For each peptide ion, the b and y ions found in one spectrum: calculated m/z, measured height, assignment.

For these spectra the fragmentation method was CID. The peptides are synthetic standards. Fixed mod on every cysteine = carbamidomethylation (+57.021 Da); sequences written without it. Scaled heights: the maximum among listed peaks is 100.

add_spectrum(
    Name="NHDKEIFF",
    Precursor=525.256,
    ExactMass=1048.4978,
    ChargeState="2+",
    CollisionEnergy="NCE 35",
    peak_list=[(166.086, 11, "y1"), (252.109, 18, "b2"), (312.640, 1, "b5++"), (313.155, 38, "y2"), (367.136, 4, "b3"), (369.182, 3, "b6++"), (426.239, 4, "y3"), (442.717, 100, "b7++"), (468.235, 17, "y7++"), (495.231, 3, "b4"), (624.274, 4, "b5"), (683.376, 5, "y5"), (737.358, 43, "b6"), (798.403, 29, "y6"), (884.426, 22, "b7")]
)

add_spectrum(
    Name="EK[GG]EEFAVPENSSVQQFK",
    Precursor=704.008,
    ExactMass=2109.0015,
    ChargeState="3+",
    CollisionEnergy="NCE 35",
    peak_list=[(294.181, 1, "y2"), (422.240, 2, "y3"), (424.693, 1, "b6++"), (474.227, 10, "b7++"), (522.753, 2, "b8++"), (550.298, 6, "y4"), (582.288, 100, "y10++"), (587.275, 2, "b9++"), (630.273, 1, "b4"), (631.822, 6, "y11++"), (644.296, 3, "b10++"), (649.367, 4, "y5"), (667.341, 2, "y12++"), (687.812, 6, "b11++"), (731.328, 3, "b12++"), (736.399, 4, "y6"), (777.341, 1, "b5"), (780.862, 4, "b13++"), (805.396, 1, "y14++"), (823.431, 2, "y7"), (844.892, 4, "b14++"), (848.378, 8, "b6"), (869.918, 1, "y15++"), (908.921, 6, "b15++"), (937.474, 3, "y8"), (947.447, 45, "b7"), (982.455, 7, "b16++"), (1163.569, 12, "y10")]
)

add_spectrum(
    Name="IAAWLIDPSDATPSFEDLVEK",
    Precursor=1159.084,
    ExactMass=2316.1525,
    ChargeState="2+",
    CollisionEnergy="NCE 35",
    peak_list=[(375.224, 1, "y3"), (442.245, 13, "b4"), (488.308, 2, "y4"), (555.329, 21, "b5"), (603.335, 3, "y5"), (668.413, 17, "b6"), (732.377, 4, "y6"), (767.867, 2, "y14++"), (783.440, 24, "b7"), (825.381, 1, "y15++"), (879.446, 3, "y7"), (880.493, 2, "b8"), (938.465, 4, "y17++"), (966.478, 3, "y8"), (967.525, 3, "b9"), (1031.504, 6, "y18++"), (1063.531, 62, "y9"), (1067.023, 6, "y19++"), (1082.552, 4, "b10"), (1164.578, 4, "y10"), (1235.615, 12, "y11"), (1254.636, 23, "b12"), (1350.642, 6, "y12"), (1351.689, 4, "b13"), (1437.674, 6, "y13"), (1438.721, 5, "b14"), (1534.727, 100, "y14"), (1585.790, 2, "b15"), (1649.754, 57, "y15"), (1714.832, 2, "b16"), (1762.838, 19, "y16"), (1875.922, 5, "y17"), (1942.943, 2, "b18")]
)

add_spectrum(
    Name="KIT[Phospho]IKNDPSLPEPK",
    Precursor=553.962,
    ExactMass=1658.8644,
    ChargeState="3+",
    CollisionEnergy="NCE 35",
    peak_list=[(187.108, 2, "y3++"), (212.104, 3, "b3++"), (235.634, 1, "y4++"), (242.186, 13, "b2"), (244.166, 46, "y2"), (268.646, 2, "b4++"), (292.176, 1, "y5++"), (332.693, 3, "b5++"), (335.692, 1, "y6++"), (373.208, 3, "y3"), (384.219, 87, "y7++"), (389.715, 17, "b6++"), (423.200, 10, "b3"), (441.732, 9, "y8++"), (447.228, 71, "b7++"), (470.261, 42, "y4"), (495.755, 11, "b8++"), (536.284, 96, "b4"), (539.271, 15, "b9++"), (562.801, 14, "y10++"), (583.345, 12, "y5"), (595.813, 15, "b10++"), (619.343, 27, "y11++"), (644.339, 5, "b11++"), (664.379, 10, "b5"), (670.377, 15, "y6"), (708.860, 44, "b12++"), (709.850, 35, "y12++"), (757.387, 8, "b13++"), (766.392, 7, "y13++"), (767.430, 100, "y7"), (778.422, 5, "b6"), (882.457, 6, "y8"), (893.449, 25, "b7"), (996.500, 3, "y9"), (1077.534, 1, "b9"), (1190.618, 2, "b10")]
)

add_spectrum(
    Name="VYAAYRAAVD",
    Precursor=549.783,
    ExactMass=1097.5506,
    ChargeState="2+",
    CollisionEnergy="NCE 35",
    peak_list=[(233.113, 14, "y2"), (263.139, 24, "b2"), (304.150, 2, "y3"), (334.176, 15, "b3"), (375.187, 4, "y4"), (398.211, 1, "b7++"), (405.213, 10, "b4"), (418.717, 2, "y8++"), (433.730, 23, "b8++"), (483.264, 100, "b9++"), (500.248, 5, "y9++"), (531.289, 9, "y5"), (568.277, 4, "b5"), (694.352, 23, "y6"), (724.378, 9, "b6"), (765.389, 23, "y7"), (795.415, 7, "b7"), (836.426, 68, "y8"), (866.452, 58, "b8"), (965.520, 9, "b9"), (999.489, 2, "y9")]
)

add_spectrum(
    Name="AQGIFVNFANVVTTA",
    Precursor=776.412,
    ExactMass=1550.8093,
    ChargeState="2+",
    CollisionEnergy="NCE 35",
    peak_list=[(292.150, 19, "y3"), (370.208, 12, "b4"), (391.219, 21, "y4"), (490.287, 10, "y5"), (517.277, 12, "b5"), (604.330, 19, "y6"), (616.345, 38, "b6"), (675.367, 52, "y7"), (730.388, 60, "b7"), (822.436, 17, "y8"), (877.457, 21, "b8"), (936.479, 52, "y9"), (948.494, 29, "b9"), (1035.547, 17, "y10"), (1062.537, 19, "b10"), (1161.605, 60, "b11"), (1182.615, 24, "y11"), (1260.674, 100, "b12"), (1295.699, 14, "y12"), (1361.721, 40, "b13")]
)

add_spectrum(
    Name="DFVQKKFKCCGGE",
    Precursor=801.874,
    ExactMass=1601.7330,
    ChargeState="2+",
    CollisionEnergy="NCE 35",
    peak_list=[(263.103, 12, "b2"), (362.171, 10, "b3"), (373.713, 4, "b6++"), (422.134, 7, "y4"), (490.230, 5, "b4"), (493.215, 2, "y8++"), (557.263, 8, "y9++"), (582.165, 24, "y5"), (591.310, 4, "b9++"), (618.325, 6, "b5"), (621.292, 9, "y10++"), (670.826, 35, "y11++"), (699.836, 17, "b11++"), (710.260, 34, "y6"), (728.347, 43, "b12++"), (744.360, 100, "y12++"), (746.420, 18, "b6"), (857.328, 44, "y7"), (893.488, 17, "b7"), (985.423, 52, "y8"), (1021.583, 15, "b8"), (1113.518, 29, "y9"), (1181.614, 5, "b9"), (1241.577, 5, "y10"), (1340.645, 2, "y11")]
)

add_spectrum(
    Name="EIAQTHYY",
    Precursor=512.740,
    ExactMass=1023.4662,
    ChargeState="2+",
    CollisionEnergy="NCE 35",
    peak_list=[(182.081, 20, "y1"), (243.134, 10, "b2"), (314.171, 3, "b3"), (345.145, 9, "y2"), (356.158, 17, "y5++"), (391.677, 44, "y6++"), (422.203, 24, "b7++"), (442.230, 4, "b4"), (448.219, 1, "y7++"), (482.203, 17, "y3"), (583.251, 100, "y4"), (680.336, 4, "b6"), (711.310, 25, "y5"), (782.347, 38, "y6"), (843.400, 10, "b7"), (895.431, 1, "y7")]
)

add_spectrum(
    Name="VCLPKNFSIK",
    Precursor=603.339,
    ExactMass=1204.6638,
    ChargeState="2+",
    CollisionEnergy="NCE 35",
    peak_list=[(260.197, 28, "y2"), (347.229, 4, "y3"), (373.190, 19, "b3"), (417.248, 4, "y7++"), (470.243, 1, "b4"), (473.790, 16, "y8++"), (494.297, 6, "y4"), (530.286, 2, "b9++"), (553.805, 19, "y9++"), (712.381, 4, "b6"), (736.435, 4, "y6"), (833.488, 100, "y7"), (859.449, 3, "b7"), (946.572, 49, "y8"), (1059.566, 5, "b9")]
)

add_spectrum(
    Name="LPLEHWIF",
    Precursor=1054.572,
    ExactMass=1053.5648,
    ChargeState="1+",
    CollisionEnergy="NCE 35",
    peak_list=[(324.228, 2, "b3"), (453.271, 2, "b4"), (590.330, 11, "b5"), (602.309, 3, "y4"), (731.351, 5, "y5"), (776.409, 56, "b6"), (844.435, 4, "y6"), (889.493, 100, "b7"), (941.488, 6, "y7")]
)

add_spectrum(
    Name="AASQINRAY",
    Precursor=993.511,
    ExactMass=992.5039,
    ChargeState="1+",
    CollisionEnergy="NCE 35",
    peak_list=[(358.172, 4, "b4"), (409.219, 4, "y3"), (471.256, 10, "b5"), (523.262, 6, "y4"), (585.299, 3, "b6"), (636.346, 9, "y5"), (741.400, 100, "b7"), (764.405, 6, "y6"), (812.437, 42, "b8"), (851.437, 8, "y7"), (922.474, 3, "y8")]
)

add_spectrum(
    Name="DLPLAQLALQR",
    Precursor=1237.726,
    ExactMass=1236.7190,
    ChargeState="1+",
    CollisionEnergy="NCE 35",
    peak_list=[(751.435, 1, "b7"), (822.472, 3, "b8"), (935.556, 3, "b9"), (1009.615, 5, "y9"), (1122.699, 100, "y10")]
)

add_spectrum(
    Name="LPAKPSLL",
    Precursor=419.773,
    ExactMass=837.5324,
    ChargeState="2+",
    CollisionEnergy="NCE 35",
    peak_list=[(132.102, 2, "y1"), (211.144, 5, "b2"), (297.684, 1, "b6++"), (354.226, 6, "b7++"), (363.231, 100, "y7++"), (410.276, 5, "b4"), (429.271, 2, "y4"), (557.366, 1, "y5"), (628.403, 19, "y6"), (707.445, 8, "b7"), (725.456, 9, "y7")]
)